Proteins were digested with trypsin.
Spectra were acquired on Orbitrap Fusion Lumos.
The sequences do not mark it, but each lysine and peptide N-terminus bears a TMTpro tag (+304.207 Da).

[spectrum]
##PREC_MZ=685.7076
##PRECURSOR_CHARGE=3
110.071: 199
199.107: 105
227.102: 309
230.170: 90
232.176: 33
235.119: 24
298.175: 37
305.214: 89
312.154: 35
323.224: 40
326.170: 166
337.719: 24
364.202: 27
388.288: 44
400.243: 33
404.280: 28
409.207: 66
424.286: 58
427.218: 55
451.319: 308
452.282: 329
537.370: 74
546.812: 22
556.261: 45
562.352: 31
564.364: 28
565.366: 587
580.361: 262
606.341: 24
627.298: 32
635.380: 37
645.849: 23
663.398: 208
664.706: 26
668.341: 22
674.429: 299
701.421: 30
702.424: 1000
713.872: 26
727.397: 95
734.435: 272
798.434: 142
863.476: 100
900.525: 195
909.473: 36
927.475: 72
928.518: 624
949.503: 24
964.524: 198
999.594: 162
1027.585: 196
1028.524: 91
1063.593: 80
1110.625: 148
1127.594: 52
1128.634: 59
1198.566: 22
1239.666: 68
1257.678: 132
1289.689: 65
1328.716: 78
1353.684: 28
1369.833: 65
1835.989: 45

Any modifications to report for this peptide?
Yes. To be listed: oxidation on M10.

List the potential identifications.
  FLHPEVTEAM(+15.99)EK	firm, 99%

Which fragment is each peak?
m/z 110.071: immonium H
m/z 199.107: internal PE-CO
m/z 227.102: internal PE
m/z 235.119: internal HP
m/z 305.214: intact tag
m/z 326.170: internal PEV
m/z 364.202: y3++
m/z 400.243: b4++
m/z 424.286: a1+
m/z 427.218: internal PEVT
m/z 451.319: y1+
m/z 452.282: b1+
m/z 537.370: a2+
m/z 556.261: internal PEVTE
m/z 562.352: y2-H2O+
m/z 565.366: b2+
m/z 580.361: y2+
m/z 627.298: internal PEVTEA
m/z 663.398: y3-CH4SO+
m/z 668.341: y9-H2O++
m/z 674.429: a3+
m/z 702.424: b3+
m/z 727.397: y3+
m/z 734.435: y4-CH4SO+
m/z 798.434: y4+
m/z 863.476: y5-CH4SO+
m/z 900.525: a5+
m/z 909.473: y5-H2O+
m/z 927.475: y5+
m/z 928.518: b5+
m/z 964.524: y6-CH4SO+
m/z 999.594: a6+
m/z 1027.585: b6+
m/z 1028.524: y6+
m/z 1063.593: y7-CH4SO+
m/z 1110.625: b7-H2O+
m/z 1127.594: y7+
m/z 1128.634: b7+
m/z 1239.666: b8-H2O+
m/z 1257.678: b8+
m/z 1289.689: y9-CH4SO+
m/z 1328.716: b9+
m/z 1353.684: y9+

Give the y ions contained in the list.
y1, y2, y3, y4, y5, y6, y7 and y9.